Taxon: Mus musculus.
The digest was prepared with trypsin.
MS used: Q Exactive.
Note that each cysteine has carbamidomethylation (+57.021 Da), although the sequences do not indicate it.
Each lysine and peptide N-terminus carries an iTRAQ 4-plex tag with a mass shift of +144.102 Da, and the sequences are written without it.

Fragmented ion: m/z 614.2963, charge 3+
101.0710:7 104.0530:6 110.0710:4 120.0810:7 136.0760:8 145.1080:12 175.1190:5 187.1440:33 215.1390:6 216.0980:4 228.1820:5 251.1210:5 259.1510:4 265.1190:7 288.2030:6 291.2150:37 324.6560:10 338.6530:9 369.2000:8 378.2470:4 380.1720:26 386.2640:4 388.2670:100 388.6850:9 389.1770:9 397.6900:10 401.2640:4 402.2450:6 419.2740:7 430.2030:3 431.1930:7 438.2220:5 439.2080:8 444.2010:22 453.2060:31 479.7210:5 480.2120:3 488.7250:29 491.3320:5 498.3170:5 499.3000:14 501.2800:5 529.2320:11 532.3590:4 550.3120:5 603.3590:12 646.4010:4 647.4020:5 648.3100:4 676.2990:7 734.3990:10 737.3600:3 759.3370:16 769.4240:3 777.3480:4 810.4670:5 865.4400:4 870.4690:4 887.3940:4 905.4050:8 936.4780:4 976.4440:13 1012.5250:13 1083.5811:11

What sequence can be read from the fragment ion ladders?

A precursor at m/z 614.2963 with charge 3+ means a neutral mass of 1839.867 Da.

y series, read from the C-terminus, starting from water plus a proton (19.018):
y1 291.2150: +272.1972 = K(+144.10)
y2 388.2670: +97.0520 = P
y4 603.3590: +215.0920 = a gap that fits N + T, or Q + S (order open)
y5 734.3990: +131.0400 = M
y6 865.4400: +131.0410 = M
y7 936.4780: +71.0380 = A
MH+ minus the last y ion: 904.40 = a gap, not read here

Reading the b ions from the N-terminus, with a proton (1.007) as the start:
b2 369.2000: +368.1927 = a gap that fits H + S, after taking off the terminal +144.10 (order open)
b3 529.2320: +160.0320 = C(+57.02)
b4 676.2990: +147.0670 = F
b5 777.3480: +101.0490 = T
b6 905.4050: +128.0570 = Q
b7 976.4440: +71.0390 = A

Reading, N- to C-terminus: [368.1927]CFTQAMM[215.0920]PK (unresolved stretches are given as masses).

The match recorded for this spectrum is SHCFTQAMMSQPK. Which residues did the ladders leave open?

Gap 368.1927 -> (+144.10)-SH (368.193)
Gap 215.0920 -> SQ (215.091)
Peptide mass: 1839.867 Da (calculated).

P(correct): 0.99
Ion assignments: {"y2": 388.2670, "y1": 291.2150, "b6^2": 453.2060, "b7^2": 488.7250, "b5-H2O^2": 380.1720, "b6-H2O^2": 444.2010, "b5-H2O": 759.3370, "y3-NH3": 499.3000, "b7": 976.4440, "tag ion": 145.1080, "y4": 603.3590, "b3": 529.2320, "y5": 734.3990, "b4^2": 338.6530, "b5^2": 389.1770, "b6": 905.4050, "b2": 369.2000, "b4": 676.2990, "imm Q": 101.0710, "imm F": 120.0810, "b3^2": 265.1190, "imm M": 104.0530, "y10^3": 438.2220, "y3-H2O": 498.3170, "b7-H2O^2": 479.7210, "y7": 936.4780, "b5": 777.3480, "y6": 865.4400, "internal-SQ": 216.0980, "imm H": 110.0710, "b6-H2O": 887.3940, "y10-NH3^2": 648.3100, "b7-NH3^2": 480.2120}